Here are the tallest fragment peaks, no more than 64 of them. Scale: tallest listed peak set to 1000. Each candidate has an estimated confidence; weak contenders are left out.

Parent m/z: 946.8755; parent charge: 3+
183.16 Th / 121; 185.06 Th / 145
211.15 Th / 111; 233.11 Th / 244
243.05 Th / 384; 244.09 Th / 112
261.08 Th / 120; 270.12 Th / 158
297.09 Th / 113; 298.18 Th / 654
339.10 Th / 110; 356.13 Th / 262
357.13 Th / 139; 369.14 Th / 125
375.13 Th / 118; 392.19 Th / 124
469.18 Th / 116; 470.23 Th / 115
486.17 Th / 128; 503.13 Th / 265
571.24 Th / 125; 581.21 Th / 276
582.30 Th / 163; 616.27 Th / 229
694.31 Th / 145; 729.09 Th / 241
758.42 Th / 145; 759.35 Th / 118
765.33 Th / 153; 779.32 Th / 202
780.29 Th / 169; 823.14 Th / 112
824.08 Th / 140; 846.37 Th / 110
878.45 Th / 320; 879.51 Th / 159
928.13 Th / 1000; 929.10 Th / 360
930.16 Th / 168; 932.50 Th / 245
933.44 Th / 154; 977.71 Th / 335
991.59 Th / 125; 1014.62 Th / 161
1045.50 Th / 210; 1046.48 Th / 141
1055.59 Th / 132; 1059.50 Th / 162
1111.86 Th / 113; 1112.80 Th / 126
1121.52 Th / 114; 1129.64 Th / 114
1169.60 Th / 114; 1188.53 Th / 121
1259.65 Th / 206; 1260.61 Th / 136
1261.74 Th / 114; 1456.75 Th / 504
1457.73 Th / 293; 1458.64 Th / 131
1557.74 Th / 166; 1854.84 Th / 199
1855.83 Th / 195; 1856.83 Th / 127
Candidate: FINQLLGVVPLSTPTEDK(+8.01)LALPADIR(+10.01) (confidence 0.99)
Mods: a heavy SILAC label on K18 and a heavy SILAC label on R26; Chemical formula: C117[13C]12H214N26[15N]6O38; Calculated mass: 2837.6021 Da
Annotated peaks:
y1	185.06
y2	298.18
y5	581.21
y6	694.31
y7	765.33
y8	878.45
y9	1014.62
y13	1456.75
y13 2+	729.09
y14	1557.74
y14 2+	779.32
y15 2+	823.14
y17	1854.84
y17 2+	928.13
y18 2+	977.71
y20 2+	1055.59
y21 2+	1111.86
b2	261.08
b3	375.13
b4	503.13
b5	616.27
b16-H2O 2+	846.37
a2	233.11
b2-H2O or y4 2+	243.05
b4-NH3 or y13 3+	486.17
y10 or b21 2+	1129.64
b22-NH3 2+ or b22-H2O 2+	1169.60
y13 iso1	1457.73
y17 iso1	1855.83

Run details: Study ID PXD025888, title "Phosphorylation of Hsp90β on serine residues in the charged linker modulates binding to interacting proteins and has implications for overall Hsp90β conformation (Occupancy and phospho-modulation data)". The sample material stems from Homo sapiens. Tandem mass spectra were obtained on Orbitrap Fusion. Fragment m/z values are accurate only to about 0.5.